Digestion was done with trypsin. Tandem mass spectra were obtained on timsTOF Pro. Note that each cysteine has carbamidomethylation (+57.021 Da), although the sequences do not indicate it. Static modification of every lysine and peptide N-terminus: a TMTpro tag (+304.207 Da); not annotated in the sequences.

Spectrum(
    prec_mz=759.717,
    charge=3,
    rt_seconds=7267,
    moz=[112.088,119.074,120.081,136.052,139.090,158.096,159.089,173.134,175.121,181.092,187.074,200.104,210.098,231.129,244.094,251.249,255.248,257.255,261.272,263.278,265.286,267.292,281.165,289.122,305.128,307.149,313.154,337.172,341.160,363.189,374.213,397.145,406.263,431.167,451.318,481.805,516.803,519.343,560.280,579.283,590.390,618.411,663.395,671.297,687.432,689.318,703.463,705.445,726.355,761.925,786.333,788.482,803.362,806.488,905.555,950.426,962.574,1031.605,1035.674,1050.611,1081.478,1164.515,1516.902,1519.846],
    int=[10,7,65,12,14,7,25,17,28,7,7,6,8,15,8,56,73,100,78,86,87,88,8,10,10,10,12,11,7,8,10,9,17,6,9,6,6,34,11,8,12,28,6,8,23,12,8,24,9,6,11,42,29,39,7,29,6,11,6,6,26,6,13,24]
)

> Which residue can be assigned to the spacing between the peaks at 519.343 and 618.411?
For a gap of 99.068, the match is valine (V), with residue mass 99.068.

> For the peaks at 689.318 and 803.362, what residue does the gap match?
Gap of 114.044 observed, consistent with residue mass 114.043 for asparagine (N).

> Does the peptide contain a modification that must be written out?
Yes. To be listed: oxidation on M9.

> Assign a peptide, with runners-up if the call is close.
TLVSTVGSM[Oxidation]MFNEGEAQR (highly likely, 85%); alternatively TLVSTVGSMM[Oxidation]FNEGEAQR (less likely, 5%)

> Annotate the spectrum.
- y1, 175.121
- y3, 374.213
- y5, 560.280
- y6, 689.318
- y7, 803.362
- y8, 950.426
- y9, 1081.478
- b1, 406.263
- b2, 519.343
- b3, 618.411
- b4, 705.445
- b5, 806.488
- b6, 905.555
- b7, 962.574
- y7-NH3, 786.333
- b4-H2O, 687.432
- b5-H2O, 788.482
- b8-H2O, 1031.605
- immonium R-NH3, 112.088
- immonium F, 120.081

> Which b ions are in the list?
b1, b2, b3, b4, b5, b6 and b7.

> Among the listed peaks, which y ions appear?
y1, y3, y5, y6, y7, y8 and y9.

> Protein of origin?
Ribosome-binding protein 1 (I79_001876, G3GVX1), residues 749 to 766 (not unique: other genes encoding it, 2).